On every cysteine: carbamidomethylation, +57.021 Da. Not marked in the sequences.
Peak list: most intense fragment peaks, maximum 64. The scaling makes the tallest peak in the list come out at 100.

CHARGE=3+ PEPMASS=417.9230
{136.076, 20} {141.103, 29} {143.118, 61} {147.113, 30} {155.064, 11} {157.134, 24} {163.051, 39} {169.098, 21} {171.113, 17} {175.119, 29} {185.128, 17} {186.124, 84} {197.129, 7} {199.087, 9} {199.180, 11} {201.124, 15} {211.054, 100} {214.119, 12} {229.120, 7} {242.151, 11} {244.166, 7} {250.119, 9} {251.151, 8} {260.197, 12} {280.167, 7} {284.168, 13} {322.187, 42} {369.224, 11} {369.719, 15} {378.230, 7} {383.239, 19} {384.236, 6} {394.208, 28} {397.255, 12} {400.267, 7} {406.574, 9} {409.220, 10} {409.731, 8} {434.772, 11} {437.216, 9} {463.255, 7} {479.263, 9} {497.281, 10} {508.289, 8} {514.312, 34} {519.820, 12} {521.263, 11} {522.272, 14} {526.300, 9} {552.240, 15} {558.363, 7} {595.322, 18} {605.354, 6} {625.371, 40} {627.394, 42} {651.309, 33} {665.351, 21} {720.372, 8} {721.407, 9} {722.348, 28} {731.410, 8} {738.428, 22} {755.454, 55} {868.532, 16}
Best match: NVGLIQLNRPK
Estimated confidence: 99%
PTMs: none | Molecular formula: C55H98N18O15 | Theoretical neutral mass: 1250.7459 Da | Error: +1.0 ppm | Matched intensity: 34% | Bonds covered: 8 of 10 | Order taken from the database: N1-V2, G3-L4
Fragment matches: y1 at 147.113, y2 at 244.166, y3 at 400.267, y4 at 514.312, y5 at 627.394, y6 at 755.454, y6^2 at 378.230, y7 at 868.532, y7^2 at 434.772, y9^2 at 519.820, b2 at 214.119, b6 at 625.371, y3-NH3 at 383.239, y4-NH3 at 497.281, y6-NH3 at 738.428, y6-NH3^2 at 369.719, a2 at 186.124, internal-LNR at 384.236

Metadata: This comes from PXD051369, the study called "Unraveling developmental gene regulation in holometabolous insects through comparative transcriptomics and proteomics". The sample was taken from Bombyx mori. The sample: material: whole animal; time: pupa, day 3 post-pupation; stage: pupa. Enzymatic digestion was performed using trypsin. The spectra come from Orbitrap Exploris 480, and fragmentation was by HCD.